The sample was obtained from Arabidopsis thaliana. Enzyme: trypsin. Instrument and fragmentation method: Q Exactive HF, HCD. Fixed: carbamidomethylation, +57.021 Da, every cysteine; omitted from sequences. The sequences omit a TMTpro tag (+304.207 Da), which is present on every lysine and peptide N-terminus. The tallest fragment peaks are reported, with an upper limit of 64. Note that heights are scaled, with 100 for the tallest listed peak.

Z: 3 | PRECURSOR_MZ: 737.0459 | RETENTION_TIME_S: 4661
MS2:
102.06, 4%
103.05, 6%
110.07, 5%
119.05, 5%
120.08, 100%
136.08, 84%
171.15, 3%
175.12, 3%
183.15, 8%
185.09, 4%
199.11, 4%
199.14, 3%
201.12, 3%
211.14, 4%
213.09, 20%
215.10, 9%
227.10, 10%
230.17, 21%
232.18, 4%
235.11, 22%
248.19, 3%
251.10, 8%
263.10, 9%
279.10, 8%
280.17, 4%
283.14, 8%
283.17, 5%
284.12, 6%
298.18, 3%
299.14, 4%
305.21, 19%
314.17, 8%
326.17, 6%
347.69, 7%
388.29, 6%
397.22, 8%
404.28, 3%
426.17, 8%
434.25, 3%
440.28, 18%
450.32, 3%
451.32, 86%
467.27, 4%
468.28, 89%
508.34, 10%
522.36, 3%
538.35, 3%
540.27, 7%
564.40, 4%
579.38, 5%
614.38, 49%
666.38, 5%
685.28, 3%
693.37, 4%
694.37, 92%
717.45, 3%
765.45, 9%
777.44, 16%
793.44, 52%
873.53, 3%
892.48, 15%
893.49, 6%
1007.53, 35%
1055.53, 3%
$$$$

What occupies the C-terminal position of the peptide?
Lysine, written K.

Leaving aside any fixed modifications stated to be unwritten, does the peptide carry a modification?
Nope.

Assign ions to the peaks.
451.32 → y_1
614.38 → y_2
777.44 → y_3
892.48 → y_4
1055.53 → y_5
468.28 → b_1
694.37 → b_3
793.44 → b_4
1007.53 → b_6
440.28 → a_1
666.38 → a_3
765.45 → a_4
171.15 → int VV-CO
199.11 → int PE-CO
199.14 → int VV
215.10 → int VD
227.10 → int PE
235.11 → int DF-CO
251.10 → int YD-CO
263.10 → int DF
279.10 → int YD
314.17 → int VVD
326.17 → int PEV
426.17 → int DFY
540.27 → int PEVVD
102.06 → imm. E
120.08 → imm. F
136.08 → imm. Y
305.21 → intact tag

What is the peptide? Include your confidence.
YPEVVDFYDYYK
Assignment confidence: 0.90

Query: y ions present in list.
y1, y2, y3, y4 and y5.